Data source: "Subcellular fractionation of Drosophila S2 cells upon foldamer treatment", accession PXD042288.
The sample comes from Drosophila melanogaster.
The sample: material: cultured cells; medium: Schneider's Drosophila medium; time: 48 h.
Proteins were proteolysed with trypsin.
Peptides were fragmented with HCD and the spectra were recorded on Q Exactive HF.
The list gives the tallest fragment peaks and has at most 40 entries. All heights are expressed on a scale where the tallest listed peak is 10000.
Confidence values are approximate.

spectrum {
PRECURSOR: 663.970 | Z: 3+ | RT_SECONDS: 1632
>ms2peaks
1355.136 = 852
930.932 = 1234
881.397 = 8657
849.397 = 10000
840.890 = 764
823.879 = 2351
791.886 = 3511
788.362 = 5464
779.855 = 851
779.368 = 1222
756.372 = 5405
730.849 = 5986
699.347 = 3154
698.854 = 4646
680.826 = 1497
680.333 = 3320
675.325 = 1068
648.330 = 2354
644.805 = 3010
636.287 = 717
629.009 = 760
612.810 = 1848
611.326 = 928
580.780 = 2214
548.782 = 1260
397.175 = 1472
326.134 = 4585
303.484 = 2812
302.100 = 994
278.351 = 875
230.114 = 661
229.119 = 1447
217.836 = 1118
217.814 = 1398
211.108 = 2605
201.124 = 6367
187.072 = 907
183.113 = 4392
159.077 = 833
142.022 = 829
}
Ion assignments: 159.077 [int DA-28]; 187.072 [int DA]; 201.124 [a2]; 211.108 [b2-18]; 229.119 [b2]; 302.100 [int DAD]; 326.134 [b3-18]; 397.175 [b4-18]; 548.782 [y9-64^2]; 580.780 [y9^2]; 611.326 [y5-64]; 612.810 [y10-64^2]; 636.287 [y10-17^2]; 644.805 [y10^2]; 648.330 [y11-64^2]; 675.325 [y5]; 680.333 [y11^2]; 698.854 [y12-64^2]; 730.849 [y12^2]; 779.368 [y13-18^2]; 779.855 [y13-17^2]; 788.362 [y13^2]; 791.886 [y14-64^2]; 823.879 [y14^2]; 849.397 [y15-64^2]; 881.397 [y15^2]; 930.932 [y16^2]
ID: EVDADTAQAEREPQQM[Oxidation]R
Estimated probability: 99%
Molecular formula: C78H128N26O33S
Share of listed intensity explained: 77%
Backbone bonds with an ion: 9 of 16
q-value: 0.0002
Organism: Drosophila melanogaster
Neutral mass: 1988.888 Da
Stretches of unproven order: A9-E12, P13-R17